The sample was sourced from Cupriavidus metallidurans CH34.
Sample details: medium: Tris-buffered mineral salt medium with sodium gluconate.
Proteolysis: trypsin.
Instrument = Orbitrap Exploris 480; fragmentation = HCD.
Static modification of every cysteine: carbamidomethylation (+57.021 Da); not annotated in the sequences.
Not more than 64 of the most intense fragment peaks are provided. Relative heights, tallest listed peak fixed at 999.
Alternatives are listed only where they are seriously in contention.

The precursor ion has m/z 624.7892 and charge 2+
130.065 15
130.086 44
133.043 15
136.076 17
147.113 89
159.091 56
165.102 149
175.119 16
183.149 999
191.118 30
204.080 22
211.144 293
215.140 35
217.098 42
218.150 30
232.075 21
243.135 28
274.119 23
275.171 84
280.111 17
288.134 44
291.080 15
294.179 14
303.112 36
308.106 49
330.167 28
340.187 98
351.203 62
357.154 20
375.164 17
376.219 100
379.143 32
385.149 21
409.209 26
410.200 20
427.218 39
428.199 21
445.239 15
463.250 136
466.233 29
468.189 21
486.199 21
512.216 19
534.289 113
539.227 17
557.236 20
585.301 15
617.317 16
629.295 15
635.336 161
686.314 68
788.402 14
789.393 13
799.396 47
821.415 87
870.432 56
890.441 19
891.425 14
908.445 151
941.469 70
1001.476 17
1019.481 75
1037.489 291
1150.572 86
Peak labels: 147.113 (y1), 941.469 (y9), 686.314 (y6), 351.203 (y3), 870.432 (y8), 308.106 (b2), 799.396 (y7), 130.086 (y1-NH3), 379.143 (b3), 466.233 (y4), 280.111 (a2), 136.076 (imm. Y), 629.295 (y5), 133.043 (imm. C(cam)), 294.179 (y2)
Assignment: FCAALGYDGFK, 90%
Molecular formula: C58H81N13O16S; Mass error: -0.5 ppm; Explained intensity: 15%; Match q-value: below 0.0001; Protein's organism: Cupriavidus metallidurans; Order taken from the database: F1-C2